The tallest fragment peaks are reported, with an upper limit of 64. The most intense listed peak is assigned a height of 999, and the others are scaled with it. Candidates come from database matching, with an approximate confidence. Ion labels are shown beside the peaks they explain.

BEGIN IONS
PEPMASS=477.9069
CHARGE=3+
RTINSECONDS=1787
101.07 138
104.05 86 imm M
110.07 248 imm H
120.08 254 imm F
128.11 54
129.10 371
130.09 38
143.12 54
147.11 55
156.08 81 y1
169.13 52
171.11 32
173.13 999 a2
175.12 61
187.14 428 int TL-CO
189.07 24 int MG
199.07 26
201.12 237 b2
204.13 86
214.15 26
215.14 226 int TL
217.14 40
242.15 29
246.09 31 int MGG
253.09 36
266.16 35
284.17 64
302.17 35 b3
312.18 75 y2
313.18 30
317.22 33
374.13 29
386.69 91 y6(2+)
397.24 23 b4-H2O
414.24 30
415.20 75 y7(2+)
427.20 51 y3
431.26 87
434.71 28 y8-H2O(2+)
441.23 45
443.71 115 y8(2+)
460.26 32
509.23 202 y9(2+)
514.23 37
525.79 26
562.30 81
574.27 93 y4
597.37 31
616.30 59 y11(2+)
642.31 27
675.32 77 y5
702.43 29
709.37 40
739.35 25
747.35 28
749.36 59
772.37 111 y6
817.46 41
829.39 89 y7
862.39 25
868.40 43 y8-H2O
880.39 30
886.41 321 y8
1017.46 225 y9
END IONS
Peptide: TVTLMGGPTFDRH
Assignment confidence: very strong
Mods: none; Matched intensity: 69%; Bond coverage: 11 of 12; Source protein: CDK5RAP3-like protein (NEZAVI_LOCUS3026, A0A9P0E794); Position in protein: 483-495; Stretches of unproven order: T1-V2

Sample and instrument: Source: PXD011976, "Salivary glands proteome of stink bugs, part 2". In terms of species, the sample is from Nezara viridula. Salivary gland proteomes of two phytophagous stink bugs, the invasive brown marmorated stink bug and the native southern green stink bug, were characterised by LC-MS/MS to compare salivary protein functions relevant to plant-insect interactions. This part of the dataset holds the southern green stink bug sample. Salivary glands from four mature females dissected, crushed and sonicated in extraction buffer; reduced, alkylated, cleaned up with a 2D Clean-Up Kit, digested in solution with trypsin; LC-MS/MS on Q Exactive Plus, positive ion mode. Sample details: material: salivary glands; sex and stage: mature female; extract: soluble protein extract, trypsin digest. Cleaved with trypsin. Measurements were performed with Q Exactive Plus as the instrument.